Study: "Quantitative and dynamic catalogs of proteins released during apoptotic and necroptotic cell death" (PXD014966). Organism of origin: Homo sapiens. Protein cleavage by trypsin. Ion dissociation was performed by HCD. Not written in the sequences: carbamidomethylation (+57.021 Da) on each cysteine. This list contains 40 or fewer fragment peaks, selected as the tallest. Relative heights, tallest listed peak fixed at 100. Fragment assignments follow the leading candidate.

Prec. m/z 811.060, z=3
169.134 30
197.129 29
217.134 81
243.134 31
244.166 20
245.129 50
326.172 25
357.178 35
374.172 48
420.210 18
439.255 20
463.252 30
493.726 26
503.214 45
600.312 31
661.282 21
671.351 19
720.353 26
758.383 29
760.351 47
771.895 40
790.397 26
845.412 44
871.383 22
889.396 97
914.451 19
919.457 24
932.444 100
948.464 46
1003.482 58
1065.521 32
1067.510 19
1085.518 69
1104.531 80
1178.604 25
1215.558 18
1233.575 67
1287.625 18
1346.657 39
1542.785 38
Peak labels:
y4 463.252
y5 +H 600.312
y6 +A 671.351
y7 +S 758.383
y8 +S 845.412
y9 +S 932.444
y10 +A 1003.482
y11 +T 1104.531
y12 +E 1233.575
y13 +L 1346.657
y15 +PV 1542.785
y15 2+ 771.895
b2 +PF 245.129
b3 +E 374.172
b4 +E 503.214
b6 +TG 661.282
b7 +V 760.351
b8 +E 889.396
b10 +PV 1085.518
y12-H2O 1215.558
b8-H2O 871.383
b10-H2O 1067.510
a2 217.134
int. PV-CO 169.134
int. PV 197.129
int. LE 243.134
int. VEP 326.172
int. EPVL 439.255
Proposed peptides:
- PFEETGVEPVLETASSSAHSTQK [99%]
Monoisotopic mass: 2430.1551 Da
Matched intensity: 80%
Bond coverage: 16 of 22
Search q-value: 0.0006
Protein match: Biorientation of chromosomes in cell division protein 1-like 1 (BOD1L1, Q8NFC6)
Position in protein: 964-986
Precursor neutral mass: 2430.158 Da
Order not shown by the fragments: P1-F2, T5-G6, P9-V10, S20-K23